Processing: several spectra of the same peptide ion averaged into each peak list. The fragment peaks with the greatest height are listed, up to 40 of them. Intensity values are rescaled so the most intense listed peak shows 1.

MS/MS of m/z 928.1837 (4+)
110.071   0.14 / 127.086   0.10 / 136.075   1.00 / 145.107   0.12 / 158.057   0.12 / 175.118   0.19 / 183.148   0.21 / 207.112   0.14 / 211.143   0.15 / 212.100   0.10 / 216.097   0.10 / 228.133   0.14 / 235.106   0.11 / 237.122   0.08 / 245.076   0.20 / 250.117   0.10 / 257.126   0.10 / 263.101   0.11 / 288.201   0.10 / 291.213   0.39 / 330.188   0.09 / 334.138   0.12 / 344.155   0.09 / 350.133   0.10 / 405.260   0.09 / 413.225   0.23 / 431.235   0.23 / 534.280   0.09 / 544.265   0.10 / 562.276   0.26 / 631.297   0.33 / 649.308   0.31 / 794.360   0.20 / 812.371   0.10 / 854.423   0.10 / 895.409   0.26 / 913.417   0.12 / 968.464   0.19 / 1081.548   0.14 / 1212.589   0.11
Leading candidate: (+144.10)-ANTMSYTYSFDELNYPLSQQMLNNNNSHLR, 0.90
Formula: C157[13C]3H241N44[15N]O53S2
Calculated mass: 3708.7059 Da
Matched intensity: 84%
Cleavages seen: 12 of 29
Order taken from the database: A1-N2, Y8-Q20, N24-H28
Assignments:
110.071   0.14 "imm H" / 127.086   0.10 "none" / 136.075   1.00 "imm Y" / 145.107   0.12 "tag ion" / 158.057   0.12 "none" / 175.118   0.19 "y1" / 183.148   0.21 "int(PL-28)" / 207.112   0.14 "int(SF-28)" / 211.143   0.15 "int(PL)" / 212.100   0.10 "none" / 216.097   0.10 "int(NT)" / 228.133   0.14 "int(LN)" / 235.106   0.11 "int(SF)" / 237.122   0.08 "none" / 245.076   0.20 "int(DE)" / 250.117   0.10 "none" / 257.126   0.10 "int(QQ)" / 263.101   0.11 "int(FD)" / 288.201   0.10 "y2" / 291.213   0.39 "none" / 330.188   0.09 "b2" / 334.138   0.12 "none" / 344.155   0.09 "int(SQQ)" / 350.133   0.10 "int(SFD)" / 405.260   0.09 "none" / 413.225   0.23 "b3-18" / 431.235   0.23 "b3" / 534.280   0.09 "a4" / 544.265   0.10 "b4-18" / 562.276   0.26 "b4" / 631.297   0.33 "b5-18" / 649.308   0.31 "b5" / 794.360   0.20 "b6-18" / 812.371   0.10 "b6" / 854.423   0.10 "y7" / 895.409   0.26 "b7-18" / 913.417   0.12 "b7" / 968.464   0.19 "y8" / 1081.548   0.14 "y9" / 1212.589   0.11 "y10"

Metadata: Organism(s): Plasmodium falciparum. Peptide fragmentation: HCD.